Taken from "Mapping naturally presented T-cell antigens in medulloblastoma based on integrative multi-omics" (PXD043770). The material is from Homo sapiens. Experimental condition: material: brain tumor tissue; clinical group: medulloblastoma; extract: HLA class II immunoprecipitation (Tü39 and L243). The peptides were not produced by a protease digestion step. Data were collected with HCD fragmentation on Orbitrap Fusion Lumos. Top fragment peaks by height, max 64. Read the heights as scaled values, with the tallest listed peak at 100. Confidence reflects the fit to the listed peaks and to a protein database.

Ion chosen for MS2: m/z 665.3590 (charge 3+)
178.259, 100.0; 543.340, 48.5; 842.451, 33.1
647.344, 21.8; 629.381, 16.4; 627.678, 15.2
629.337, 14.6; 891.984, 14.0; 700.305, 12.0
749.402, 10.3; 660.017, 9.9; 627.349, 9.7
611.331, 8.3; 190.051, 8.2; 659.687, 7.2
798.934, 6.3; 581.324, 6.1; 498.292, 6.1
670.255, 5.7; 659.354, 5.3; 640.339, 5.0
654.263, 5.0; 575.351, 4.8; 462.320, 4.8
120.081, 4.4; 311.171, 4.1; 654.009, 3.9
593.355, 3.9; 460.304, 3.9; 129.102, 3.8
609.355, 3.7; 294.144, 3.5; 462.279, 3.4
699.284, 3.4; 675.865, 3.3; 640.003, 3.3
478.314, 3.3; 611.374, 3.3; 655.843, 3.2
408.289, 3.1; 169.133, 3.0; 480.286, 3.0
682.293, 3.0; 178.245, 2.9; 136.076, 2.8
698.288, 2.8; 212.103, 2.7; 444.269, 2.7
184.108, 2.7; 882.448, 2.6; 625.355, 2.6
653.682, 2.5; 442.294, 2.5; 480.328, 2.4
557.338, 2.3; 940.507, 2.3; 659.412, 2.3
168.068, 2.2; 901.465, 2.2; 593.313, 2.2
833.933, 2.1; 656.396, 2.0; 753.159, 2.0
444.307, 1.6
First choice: NPVSVFWKTVSRRFAEA
Probability: 0.90
Competing matches: none
Mods: none
Monoisotopic mass: 1993.0534 Da
Precursor error: +0.9 ppm
Share of listed intensity explained: 22%
Bonds covered: 6 of 16
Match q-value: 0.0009
From protein: ADP-ribosyl cyclase/cyclic ADP-ribose hydrolase 1 (CD38, P28907)
Location: 183-199
Protein's organism: Homo sapiens
Neutral mass: 1993.055 Da
Residues the ladder does not order: V5-F6, W7-S11, R12-A17
Fragment annotation: {"y6": 749.40, "y11²⁺": 675.87, "y13²⁺": 798.93, "y14²⁺": 842.45, "y15²⁺": 891.98, "y16²⁺": 940.51, "b2": 212.10, "b3": 311.17, "y14-NH3²⁺": 833.93, "b3-NH3": 294.14, "a2": 184.11, "prec-H2O³⁺": 659.35, "prec-NH3³⁺": 659.69, "imm(F)": 120.08, "prec-NH3³⁺ 13C": 660.02}